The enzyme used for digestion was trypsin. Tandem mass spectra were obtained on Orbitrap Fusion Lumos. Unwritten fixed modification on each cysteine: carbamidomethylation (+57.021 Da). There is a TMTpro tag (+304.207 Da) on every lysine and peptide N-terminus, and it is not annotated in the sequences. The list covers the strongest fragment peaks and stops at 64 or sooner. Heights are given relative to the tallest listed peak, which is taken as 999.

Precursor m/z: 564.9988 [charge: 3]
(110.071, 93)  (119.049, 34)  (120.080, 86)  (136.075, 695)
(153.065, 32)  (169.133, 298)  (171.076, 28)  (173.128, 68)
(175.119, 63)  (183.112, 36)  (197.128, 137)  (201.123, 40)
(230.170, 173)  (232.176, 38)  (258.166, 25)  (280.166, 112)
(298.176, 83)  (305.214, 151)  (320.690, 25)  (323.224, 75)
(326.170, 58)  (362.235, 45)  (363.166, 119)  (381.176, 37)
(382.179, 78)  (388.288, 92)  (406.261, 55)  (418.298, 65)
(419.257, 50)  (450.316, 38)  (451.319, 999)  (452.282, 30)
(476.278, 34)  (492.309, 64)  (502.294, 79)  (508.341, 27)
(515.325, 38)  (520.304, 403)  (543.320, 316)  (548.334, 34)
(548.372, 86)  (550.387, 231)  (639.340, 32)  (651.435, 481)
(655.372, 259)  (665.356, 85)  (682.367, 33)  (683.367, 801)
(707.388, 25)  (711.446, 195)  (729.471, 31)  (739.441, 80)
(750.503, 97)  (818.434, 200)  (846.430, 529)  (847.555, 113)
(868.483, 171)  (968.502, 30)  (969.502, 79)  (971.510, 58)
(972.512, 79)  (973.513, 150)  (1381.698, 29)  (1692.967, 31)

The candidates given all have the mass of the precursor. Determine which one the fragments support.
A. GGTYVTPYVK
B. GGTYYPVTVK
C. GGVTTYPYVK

Selected: B, GGTYYPVTVK.

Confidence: 99%
Fragment matches: 451.319 [y(1)], 683.367 [b(4)], 136.075 [imm(Y)], 846.430 [b(5)], 651.435 [y(3)], 520.304 [b(3)], 169.133 [internal PV-CO], 655.372 [a(4)], 550.387 [y(2)], 818.434 [a(5)], 305.214 [intact tag], 197.128 [internal PV], 847.555 [y(5)], 280.166 [internal PVT-H2O], 750.503 [y(4)], 665.356 [b(4)-H2O], 298.176 [internal PVT], 502.294 [b(3)-H2O], 173.128 [internal VT-CO], 492.309 [a(3)], 419.257 [b(2)], 362.235 [b(1)], 201.123 [internal VT], 183.112 [internal VT-H2O]